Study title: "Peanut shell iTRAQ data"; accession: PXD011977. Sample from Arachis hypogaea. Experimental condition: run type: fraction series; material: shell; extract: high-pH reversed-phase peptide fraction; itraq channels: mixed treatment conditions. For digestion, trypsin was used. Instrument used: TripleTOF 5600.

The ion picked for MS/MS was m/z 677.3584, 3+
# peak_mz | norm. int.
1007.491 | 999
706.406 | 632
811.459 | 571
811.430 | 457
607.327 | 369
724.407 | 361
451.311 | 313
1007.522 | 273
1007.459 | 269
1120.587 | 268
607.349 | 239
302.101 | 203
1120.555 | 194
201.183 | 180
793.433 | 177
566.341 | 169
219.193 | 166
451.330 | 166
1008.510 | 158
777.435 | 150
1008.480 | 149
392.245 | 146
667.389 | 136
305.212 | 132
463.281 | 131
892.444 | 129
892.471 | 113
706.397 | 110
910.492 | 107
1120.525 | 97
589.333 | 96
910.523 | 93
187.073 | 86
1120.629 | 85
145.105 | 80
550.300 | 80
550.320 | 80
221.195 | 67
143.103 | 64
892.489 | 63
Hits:
* (itraq8)-SASGVADDLVSGTDK(itraq8) (confidence 99%)
Chemical formula: C71[13C]14H144N22[15N]2O32; Calculated monoisotopic mass: 2029.0789 Da; Explained intensity: 67%; Backbone bonds with an ion: 14 of 14; Taxon: Arachis hypogaea; Measured neutral mass: 2029.053 Da
Assigned peaks:
mz,ion
187.073,internal-AD
305.212,whole tag
392.245,b1
451.311,y1
463.281,b2
550.320,b3
566.341,y2
589.333,b4-H2O
607.327,b4
667.389,y3
706.406,b5
724.407,y4
777.435,b6
793.433,y5-H2O
811.430,y14-NH3²⁺
811.459,y5
892.471,b7
892.489,y6-H2O
910.523,y6
1007.491,b8
1120.587,b9
1120.629,y8-H2O